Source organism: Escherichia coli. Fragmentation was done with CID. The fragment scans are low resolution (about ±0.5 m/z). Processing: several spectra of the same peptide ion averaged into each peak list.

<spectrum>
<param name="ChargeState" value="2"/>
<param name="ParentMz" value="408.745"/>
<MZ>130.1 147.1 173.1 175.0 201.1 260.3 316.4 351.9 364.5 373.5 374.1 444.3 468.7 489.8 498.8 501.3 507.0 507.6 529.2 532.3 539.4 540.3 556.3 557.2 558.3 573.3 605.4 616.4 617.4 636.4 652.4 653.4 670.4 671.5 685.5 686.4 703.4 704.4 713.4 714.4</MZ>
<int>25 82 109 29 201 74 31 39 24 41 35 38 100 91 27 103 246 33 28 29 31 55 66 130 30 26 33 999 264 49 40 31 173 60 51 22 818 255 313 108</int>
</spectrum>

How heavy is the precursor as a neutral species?
In daltons, 815.475, from (m/z − 1.00728) × 2.

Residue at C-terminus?
The residue is lysine (K).

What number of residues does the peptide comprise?
The peptide has 7 residues.

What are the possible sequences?
LSDQIIK (very strong)

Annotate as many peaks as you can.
{"y1 +K": 147.1, "y2 +I": 260.3, "y4 +QI": 501.3, "y5 +D": 616.4, "y6 +S": 703.4, "b2 +LS": 201.1, "b4 +DQ": 444.3, "b5 +I": 557.2, "b6 +I": 670.4, "y1-NH3": 130.1, "b5-H2O": 539.4, "b5-NH3": 540.3, "b6-H2O": 652.4, "a2": 173.1, "b5 iso1": 558.3, "y5 iso1": 617.4, "b6 iso1": 671.5, "y6 iso1": 704.4}

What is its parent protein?
Dihydroxy-acid dehydratase (ilvD, P05791), residues 155 to 161.